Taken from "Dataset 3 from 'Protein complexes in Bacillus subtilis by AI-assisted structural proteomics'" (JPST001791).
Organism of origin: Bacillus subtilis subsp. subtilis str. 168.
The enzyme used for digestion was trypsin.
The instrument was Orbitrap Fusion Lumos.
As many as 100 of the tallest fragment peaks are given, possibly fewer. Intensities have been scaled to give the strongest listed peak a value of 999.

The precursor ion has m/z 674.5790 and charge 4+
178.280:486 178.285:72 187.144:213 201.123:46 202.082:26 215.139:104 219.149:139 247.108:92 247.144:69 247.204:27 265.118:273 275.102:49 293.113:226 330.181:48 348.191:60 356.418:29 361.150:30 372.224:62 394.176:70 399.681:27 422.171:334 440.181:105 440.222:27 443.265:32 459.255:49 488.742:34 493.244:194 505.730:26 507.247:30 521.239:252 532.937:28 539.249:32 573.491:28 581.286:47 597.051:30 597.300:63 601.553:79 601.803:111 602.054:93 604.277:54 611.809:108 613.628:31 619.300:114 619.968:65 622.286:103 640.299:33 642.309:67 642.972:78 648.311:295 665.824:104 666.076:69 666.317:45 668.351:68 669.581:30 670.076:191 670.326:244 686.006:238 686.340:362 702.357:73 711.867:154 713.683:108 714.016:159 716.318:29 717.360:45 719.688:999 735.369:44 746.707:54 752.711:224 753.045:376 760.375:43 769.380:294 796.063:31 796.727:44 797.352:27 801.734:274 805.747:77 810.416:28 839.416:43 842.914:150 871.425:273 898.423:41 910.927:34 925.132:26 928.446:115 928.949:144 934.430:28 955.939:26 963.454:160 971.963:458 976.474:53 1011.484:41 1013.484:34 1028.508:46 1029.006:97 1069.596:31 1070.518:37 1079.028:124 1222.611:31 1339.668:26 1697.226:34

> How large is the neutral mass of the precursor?
2694.287 Da, found by subtracting 1.00728 from the m/z and multiplying the difference by 4.

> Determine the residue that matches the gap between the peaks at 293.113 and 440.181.
It works out to 147.068, which fits phenylalanine (F) (residue mass 147.068).

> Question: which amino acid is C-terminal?
Residue: lysine (K).

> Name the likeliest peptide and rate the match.
EYFVTLSNGFDSIFVHHGWSPGAK
Reliability: firm, 99%

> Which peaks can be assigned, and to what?
int. TL-CO at 187.144 | y2-NH3+ at 201.123 | int. SN at 202.082 | int. TL at 215.139 | int. FV-CO at 219.149 | int. FV at 247.144 | a2+ at 265.118 | b2-H2O+ at 275.102 | b2+ at 293.113 | int. FVT-H2O at 330.181 | int. FVT at 348.191 | y4+ at 372.224 | b3-H2O+ at 422.171 | b3+ at 440.181 | y5+ at 459.255 | y9++ at 488.742 | b4-H2O+ at 521.239 | b4+ at 539.249 | y16+++ at 581.286 | y22++++ at 601.553 | y22++++ 13C at 601.803 | y22++++ 13C2 at 602.054 | y11++ at 611.809 | y17+++ at 619.300 | b5-H2O+ at 622.286 | b5+ at 640.299 | y18+++ at 648.311 | y12++ at 668.351 | p-H2O++++ at 670.076 | p-NH3++++ at 670.326 | y19+++ at 686.006 | y19+++ 13C at 686.340 | y7+ at 702.357 | y13++ at 711.867 | y20+++ at 719.688 | b6-H2O+ at 735.369 | y21+++ at 752.711 | y21+++ 13C at 753.045 | y14-H2O++ at 760.375 | y14++ at 769.380 | y22+++ at 801.734 | y8+ at 839.416 | y15++ at 842.914 | y16++ at 871.425 | y17++ at 928.446 | b16++ at 928.949 | y18-NH3++ at 963.454 | y18++ at 971.963 | y9+ at 976.474 | b9+ at 1011.484 | y19++ at 1028.508 | y19++ 13C at 1029.006 | y20-NH3++ at 1070.518 | y20++ at 1079.028 | y11+ at 1222.611